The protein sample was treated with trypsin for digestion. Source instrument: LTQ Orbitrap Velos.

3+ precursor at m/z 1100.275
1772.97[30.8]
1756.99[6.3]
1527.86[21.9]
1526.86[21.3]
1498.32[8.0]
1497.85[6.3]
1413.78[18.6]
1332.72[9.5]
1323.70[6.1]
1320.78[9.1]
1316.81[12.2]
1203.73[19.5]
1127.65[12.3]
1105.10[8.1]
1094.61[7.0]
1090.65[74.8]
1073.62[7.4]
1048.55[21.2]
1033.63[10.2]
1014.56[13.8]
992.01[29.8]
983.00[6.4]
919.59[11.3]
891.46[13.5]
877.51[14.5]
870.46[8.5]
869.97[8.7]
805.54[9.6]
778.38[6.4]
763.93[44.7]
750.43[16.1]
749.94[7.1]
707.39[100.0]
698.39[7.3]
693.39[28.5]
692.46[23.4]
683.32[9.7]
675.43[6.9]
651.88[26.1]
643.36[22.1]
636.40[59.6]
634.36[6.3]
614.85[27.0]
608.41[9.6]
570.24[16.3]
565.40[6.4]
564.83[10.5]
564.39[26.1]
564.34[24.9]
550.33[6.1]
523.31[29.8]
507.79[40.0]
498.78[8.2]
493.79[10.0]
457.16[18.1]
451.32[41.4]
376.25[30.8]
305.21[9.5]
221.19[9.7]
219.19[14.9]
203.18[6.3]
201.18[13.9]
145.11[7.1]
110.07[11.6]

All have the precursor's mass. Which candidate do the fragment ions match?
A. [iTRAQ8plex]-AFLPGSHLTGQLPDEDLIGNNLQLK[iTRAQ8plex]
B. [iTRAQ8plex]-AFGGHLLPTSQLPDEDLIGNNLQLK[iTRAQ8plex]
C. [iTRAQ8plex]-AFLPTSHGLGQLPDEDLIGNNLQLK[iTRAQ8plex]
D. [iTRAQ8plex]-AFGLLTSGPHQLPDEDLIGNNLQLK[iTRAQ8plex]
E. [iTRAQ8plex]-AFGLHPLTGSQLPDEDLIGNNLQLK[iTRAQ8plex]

A: [iTRAQ8plex]-AFLPGSHLTGQLPDEDLIGNNLQLK[iTRAQ8plex]. The matched b and y ions number 26 for A, 20 for B, 22 for C, 20 for D and 20 for E.

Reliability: almost certain, 99%
Peak assignments: b11++ = 707.39, y7 = 1090.65, b3 = 636.40, b12++ = 763.93, y1 = 451.32, b7++ = 507.79, b1 = 376.25, y13 = 1772.97, b16++ = 992.01, b2 = 523.31, b9++ = 614.85, y3 = 692.46, b10++ = 643.36, b12 M+1 = 1527.86, b12 = 1526.86, b17++ = 1048.55, y8 = 1203.73, b11 = 1413.78, internal PDED = 457.16, internal PDEDL = 570.24, b6 = 877.51, b7 = 1014.56, b8 = 1127.65, y9 = 1316.81, imm H = 110.07, y5 = 919.59, y6 = 1033.63, internal PDEDLI = 683.32, a3 = 608.41, y4 = 805.54, tag ion = 305.21, b14++ = 869.97, b7-H2O++ = 498.78, b18++ = 1105.10, y7-NH3 = 1073.62, b11-H2O++ = 698.39, precursor-NH3+++ = 1094.61, y3-NH3 = 675.43, b16-H2O++ = 983.00, b10-H2O++ = 634.36, y22-NH3++ = 1323.70